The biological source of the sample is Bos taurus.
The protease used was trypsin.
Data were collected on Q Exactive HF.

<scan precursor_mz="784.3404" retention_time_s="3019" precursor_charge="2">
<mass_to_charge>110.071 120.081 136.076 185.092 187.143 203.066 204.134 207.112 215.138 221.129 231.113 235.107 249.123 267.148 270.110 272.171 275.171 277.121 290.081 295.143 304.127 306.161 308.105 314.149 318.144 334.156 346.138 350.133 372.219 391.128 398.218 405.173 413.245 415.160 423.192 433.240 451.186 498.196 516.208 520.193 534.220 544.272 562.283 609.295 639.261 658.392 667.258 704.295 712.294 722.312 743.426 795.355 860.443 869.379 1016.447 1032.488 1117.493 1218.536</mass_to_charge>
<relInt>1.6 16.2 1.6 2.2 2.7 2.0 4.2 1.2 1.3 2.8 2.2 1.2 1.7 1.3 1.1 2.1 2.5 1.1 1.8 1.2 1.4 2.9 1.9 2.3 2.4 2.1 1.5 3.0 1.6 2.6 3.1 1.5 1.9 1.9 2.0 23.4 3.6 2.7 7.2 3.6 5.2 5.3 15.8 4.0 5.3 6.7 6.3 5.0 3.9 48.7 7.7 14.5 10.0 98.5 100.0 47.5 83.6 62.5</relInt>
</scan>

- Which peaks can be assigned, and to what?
  120.081 Imm-F | 203.066 b2 | 204.134 y2 | 207.112 int SF-CO | 221.129 int FT-CO | 231.113 int FT-H2O | 235.107 int SF | 249.123 int FT | 267.148 int FF-CO | 275.171 y3 | 290.081 int C[Carbamidomethyl]E | 295.143 int FF | 308.105 int FC[Carbamidomethyl] | 350.133 b3 | 391.128 int C[Carbamidomethyl]ET | 433.240 y5 | 451.186 b4 | 534.220 b5-H2O | 544.272 y6-H2O | 562.283 y6 | 704.295 y7-H2O | 722.312 y7 | 869.379 y8 | 1016.447 y9 | 1117.493 y10 | 1218.536 y11

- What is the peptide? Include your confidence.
  1. DSFTTFFC[Carbamidomethyl]ETGAGK (confidence 99%)